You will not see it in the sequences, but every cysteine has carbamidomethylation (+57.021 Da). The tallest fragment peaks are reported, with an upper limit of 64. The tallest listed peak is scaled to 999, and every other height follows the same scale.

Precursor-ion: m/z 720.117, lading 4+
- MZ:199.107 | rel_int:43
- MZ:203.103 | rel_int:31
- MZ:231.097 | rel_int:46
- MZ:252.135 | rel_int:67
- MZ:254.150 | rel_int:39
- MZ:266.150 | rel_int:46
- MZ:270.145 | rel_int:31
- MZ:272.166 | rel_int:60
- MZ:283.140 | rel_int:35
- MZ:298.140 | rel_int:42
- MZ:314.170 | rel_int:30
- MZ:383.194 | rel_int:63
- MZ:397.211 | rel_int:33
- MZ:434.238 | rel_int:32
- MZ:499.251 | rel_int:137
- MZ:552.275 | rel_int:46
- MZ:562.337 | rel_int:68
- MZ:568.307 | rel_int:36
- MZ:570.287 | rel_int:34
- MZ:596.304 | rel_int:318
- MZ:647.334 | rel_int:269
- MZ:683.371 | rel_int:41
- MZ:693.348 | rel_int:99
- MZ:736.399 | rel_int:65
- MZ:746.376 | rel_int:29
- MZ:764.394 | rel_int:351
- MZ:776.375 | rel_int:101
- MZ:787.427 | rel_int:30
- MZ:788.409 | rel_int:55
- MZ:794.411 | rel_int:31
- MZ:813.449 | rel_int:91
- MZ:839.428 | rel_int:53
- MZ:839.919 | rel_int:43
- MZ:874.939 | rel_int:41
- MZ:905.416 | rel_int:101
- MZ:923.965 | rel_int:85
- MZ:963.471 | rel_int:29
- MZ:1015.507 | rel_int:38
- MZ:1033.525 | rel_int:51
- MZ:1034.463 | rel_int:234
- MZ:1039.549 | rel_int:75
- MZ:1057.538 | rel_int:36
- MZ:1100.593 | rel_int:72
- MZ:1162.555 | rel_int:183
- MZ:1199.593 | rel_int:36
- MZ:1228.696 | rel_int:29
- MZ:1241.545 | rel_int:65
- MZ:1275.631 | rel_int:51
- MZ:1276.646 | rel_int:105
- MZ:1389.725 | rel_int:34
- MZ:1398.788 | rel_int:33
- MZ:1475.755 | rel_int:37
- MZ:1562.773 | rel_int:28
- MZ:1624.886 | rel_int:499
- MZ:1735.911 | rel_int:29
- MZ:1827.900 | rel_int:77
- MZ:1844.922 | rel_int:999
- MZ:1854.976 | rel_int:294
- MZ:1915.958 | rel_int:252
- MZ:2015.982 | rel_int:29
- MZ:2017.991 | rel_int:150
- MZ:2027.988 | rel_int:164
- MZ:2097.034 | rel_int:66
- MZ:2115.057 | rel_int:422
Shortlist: {"SDKPAPPAPTAPANSSLLKEEEPMFPR": "confident, 99%"}
Calculated mass: 2876.4378 Da; Matched intensity: 55%; Bonds covered: 13 of 26; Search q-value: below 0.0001; From protein: rRNA biogenesis protein RRP5 (SMACR_00089, A0A8S8ZGI9); Location: 51-77; Organism: Sordaria macrospora; Precursor neutral mass: 2876.439 Da
Peak annotations: [(647.334, "y5"), (776.375, "y6"), (905.416, "y7"), (1034.463, "y8"), (1162.555, "y9"), (1275.631, "y10"), (1475.755, "y12"), (1562.773, "y13"), (1844.922, "y16"), (1915.958, "y17"), (1057.538, "y19^2"), (499.251, "b5"), (596.304, "b6"), (764.394, "b8"), (1033.525, "b11"), (1827.900, "y16-NH3"), (2097.034, "y19-NH3"), (746.376, "b8-H2O"), (568.307, "a6"), (736.399, "a8"), (199.107, "PT internal"), (252.135, "APT-H2O internal"), (266.150, "PAP internal"), (270.145, "APT internal"), (283.140, "PAN internal"), (434.238, "PAPPA internal"), (552.275, "PTAPAN internal"), (570.287, "PANSSL internal")]

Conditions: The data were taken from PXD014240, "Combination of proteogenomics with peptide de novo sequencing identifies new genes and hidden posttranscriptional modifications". Sampled organism(s): Sordaria macrospora. Conditions of this sample: strain: R19027 (wild type); genotype: wild type; genome: PRJNA391581; material: mycelium; time: 7 days; medium: BMM liquid medium; method: trypsin digestion, pH 8. Peptides were produced with trypsin as the protease.